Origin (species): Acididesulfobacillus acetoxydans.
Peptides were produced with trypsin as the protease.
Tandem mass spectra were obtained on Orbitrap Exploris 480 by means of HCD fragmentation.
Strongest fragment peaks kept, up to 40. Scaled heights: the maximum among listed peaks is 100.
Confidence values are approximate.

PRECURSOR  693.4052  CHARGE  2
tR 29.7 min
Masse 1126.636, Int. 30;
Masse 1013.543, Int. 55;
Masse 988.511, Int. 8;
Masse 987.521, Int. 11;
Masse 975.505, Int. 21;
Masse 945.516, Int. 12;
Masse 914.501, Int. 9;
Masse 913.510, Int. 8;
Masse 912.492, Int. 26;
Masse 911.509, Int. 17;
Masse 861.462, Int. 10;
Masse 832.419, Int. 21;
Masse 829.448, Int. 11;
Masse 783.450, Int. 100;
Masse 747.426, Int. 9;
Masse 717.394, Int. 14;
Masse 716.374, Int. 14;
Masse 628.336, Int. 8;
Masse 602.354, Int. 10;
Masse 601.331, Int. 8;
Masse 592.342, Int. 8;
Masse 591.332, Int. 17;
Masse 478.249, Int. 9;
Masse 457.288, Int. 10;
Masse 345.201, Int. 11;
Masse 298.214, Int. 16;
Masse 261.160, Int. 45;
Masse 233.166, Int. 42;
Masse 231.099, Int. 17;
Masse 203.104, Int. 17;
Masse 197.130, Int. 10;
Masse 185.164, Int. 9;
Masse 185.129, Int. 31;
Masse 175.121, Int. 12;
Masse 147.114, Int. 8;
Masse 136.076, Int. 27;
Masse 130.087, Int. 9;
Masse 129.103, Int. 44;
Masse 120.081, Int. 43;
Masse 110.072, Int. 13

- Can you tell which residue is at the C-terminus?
  Arginine, written R.

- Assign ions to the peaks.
  y1 at 175.121; b2 at 185.129; b3 at 298.214; y4 at 478.249; y5 at 591.332; y11++ at 601.331; y12-NH3++ at 628.336; y7 at 747.426; y8 at 861.462; y9-CH4SO at 911.509; y9 at 975.505

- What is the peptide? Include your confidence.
  IALLNNGVLGM[+15.9949]VR 99%

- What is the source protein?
  Acetolactate synthase (DEACI_2331, A0A8S0WP40), residues 472 to 484.

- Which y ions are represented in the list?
  y1, y4, y5, y7, y8, y9 and y11.

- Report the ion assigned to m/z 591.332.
  At m/z 591.332 the ion is y5, which denotes the last 5 residues (LGMVR), charge 1+.

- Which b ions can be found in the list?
  b2 and b3.